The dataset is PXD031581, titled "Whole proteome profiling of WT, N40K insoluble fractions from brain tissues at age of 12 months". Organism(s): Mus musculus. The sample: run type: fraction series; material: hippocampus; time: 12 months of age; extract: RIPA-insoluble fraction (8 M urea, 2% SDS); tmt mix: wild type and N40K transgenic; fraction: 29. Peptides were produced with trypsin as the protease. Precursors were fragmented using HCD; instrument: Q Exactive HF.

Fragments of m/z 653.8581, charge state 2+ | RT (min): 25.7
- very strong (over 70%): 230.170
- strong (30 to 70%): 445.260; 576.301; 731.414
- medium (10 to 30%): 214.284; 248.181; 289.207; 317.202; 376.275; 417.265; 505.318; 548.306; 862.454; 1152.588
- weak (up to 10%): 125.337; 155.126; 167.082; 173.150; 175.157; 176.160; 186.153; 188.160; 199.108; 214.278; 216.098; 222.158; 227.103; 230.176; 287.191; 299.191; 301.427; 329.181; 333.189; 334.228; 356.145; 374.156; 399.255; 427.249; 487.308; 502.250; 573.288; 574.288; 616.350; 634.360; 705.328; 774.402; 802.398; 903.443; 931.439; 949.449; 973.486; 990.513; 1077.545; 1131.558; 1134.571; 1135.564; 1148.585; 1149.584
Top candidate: [+229.1629]-SQMPEEK[+229.1629] (99%)
Modified residues: a TMT 6/10/11-plex tag on the N-terminus and a TMT 6/10/11-plex tag on K7; Monoisotopic mass: 1305.7004 Da; Precursor mass error: +0.9 ppm; Cleavages seen: 6 of 6; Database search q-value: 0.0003; Protein match: Plasma membrane calcium-transporting ATPase 2 (Atp2b2, Q9R0K7); Position in protein: 544-550; Protein's organism: Mus musculus; Observed mass: 1305.702 Da
Assigned peaks: intact tag 230.170, b2 445.260, y4 731.414, b3 576.301, b1 317.202, y1 376.275, a3 548.306, a2 417.265, y2 505.318, a1 289.207, y5 862.454, b5 802.398, b2-H2O 427.249, int(PEE) 356.145, int(PE) 227.103, b6 931.439, y3 634.360, a5 774.402, y2-H2O 487.308, int(PE-CO) 199.108, a6 903.443, y6 990.513, y6-NH3 973.486, y3-H2O 616.350